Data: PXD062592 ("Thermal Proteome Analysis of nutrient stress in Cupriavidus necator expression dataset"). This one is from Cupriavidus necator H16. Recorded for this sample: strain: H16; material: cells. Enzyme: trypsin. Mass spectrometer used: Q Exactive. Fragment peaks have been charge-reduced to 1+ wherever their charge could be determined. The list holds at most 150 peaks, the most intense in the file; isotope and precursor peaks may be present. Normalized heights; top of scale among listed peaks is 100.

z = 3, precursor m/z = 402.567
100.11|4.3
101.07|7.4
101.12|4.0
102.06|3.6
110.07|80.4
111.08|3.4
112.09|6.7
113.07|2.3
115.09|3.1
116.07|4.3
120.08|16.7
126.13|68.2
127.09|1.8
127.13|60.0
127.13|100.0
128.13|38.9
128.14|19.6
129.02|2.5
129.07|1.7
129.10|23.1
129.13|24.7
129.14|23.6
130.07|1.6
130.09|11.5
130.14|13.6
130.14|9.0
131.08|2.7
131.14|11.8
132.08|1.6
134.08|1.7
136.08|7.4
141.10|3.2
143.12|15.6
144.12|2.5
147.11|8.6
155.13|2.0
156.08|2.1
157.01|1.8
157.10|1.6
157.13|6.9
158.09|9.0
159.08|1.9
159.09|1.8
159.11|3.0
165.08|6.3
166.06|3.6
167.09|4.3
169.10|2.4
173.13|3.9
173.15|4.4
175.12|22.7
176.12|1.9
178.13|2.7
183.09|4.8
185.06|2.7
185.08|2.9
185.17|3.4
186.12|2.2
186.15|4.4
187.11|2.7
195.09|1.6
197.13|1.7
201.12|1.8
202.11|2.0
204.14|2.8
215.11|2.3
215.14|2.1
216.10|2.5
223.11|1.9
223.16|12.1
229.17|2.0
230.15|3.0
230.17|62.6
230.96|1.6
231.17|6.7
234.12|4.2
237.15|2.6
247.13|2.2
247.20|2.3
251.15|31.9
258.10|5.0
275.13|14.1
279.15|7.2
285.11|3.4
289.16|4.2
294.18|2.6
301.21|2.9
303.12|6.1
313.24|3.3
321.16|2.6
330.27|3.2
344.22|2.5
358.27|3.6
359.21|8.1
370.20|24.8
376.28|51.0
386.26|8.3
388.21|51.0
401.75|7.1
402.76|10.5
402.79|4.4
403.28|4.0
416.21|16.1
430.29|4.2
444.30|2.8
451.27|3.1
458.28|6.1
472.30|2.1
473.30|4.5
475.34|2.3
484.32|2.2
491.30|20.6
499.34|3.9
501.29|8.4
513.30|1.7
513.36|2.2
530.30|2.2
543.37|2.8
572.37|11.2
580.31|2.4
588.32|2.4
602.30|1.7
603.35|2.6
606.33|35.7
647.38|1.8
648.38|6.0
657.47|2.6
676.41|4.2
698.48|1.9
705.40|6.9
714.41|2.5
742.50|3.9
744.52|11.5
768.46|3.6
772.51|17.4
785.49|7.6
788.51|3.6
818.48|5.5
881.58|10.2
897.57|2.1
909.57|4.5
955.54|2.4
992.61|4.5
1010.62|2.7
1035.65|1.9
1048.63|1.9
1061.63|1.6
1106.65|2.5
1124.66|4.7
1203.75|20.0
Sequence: LHHLVDDK[+229.1629]
Confidence: high
Modifications: a TMT 6/10/11-plex tag on K8
Monoisotopic mass: 1204.6767 Da
Cleavages seen: 6 of 7
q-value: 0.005
Protein match: DNA-directed RNA polymerase subunit beta (rpoB, Q0K606)
Position in protein: 1261-1268
Peak identities: 127.13 -> tag reporter | 110.07 -> H immonium | 126.13 -> tag reporter | 230.17 -> cleaved tag | 127.13 -> tag reporter | 376.28 -> y1+ | 388.21 -> b3+ | 128.13 -> tag reporter | 606.33 -> y3+ | 251.15 -> b2+ | 370.20 -> b3-H2O+ | 129.13 -> tag reporter | 129.14 -> tag reporter | 491.30 -> y2+ | 128.14 -> tag reporter | 130.14 -> tag reporter | 223.16 -> a2+ | 131.14 -> tag reporter | 130.14 -> tag reporter | 501.29 -> b4+ | 705.40 -> y4+ | 231.17 -> cleaved tag isotope | 818.48 -> y5+ | 473.30 -> a4+ | 358.27 -> y1-H2O+ | 111.08 -> H immonium isotope | 237.15 -> y2-H2O++ | 603.35 -> parent++ | 588.32 -> y3-H2O+ | 955.54 -> y6+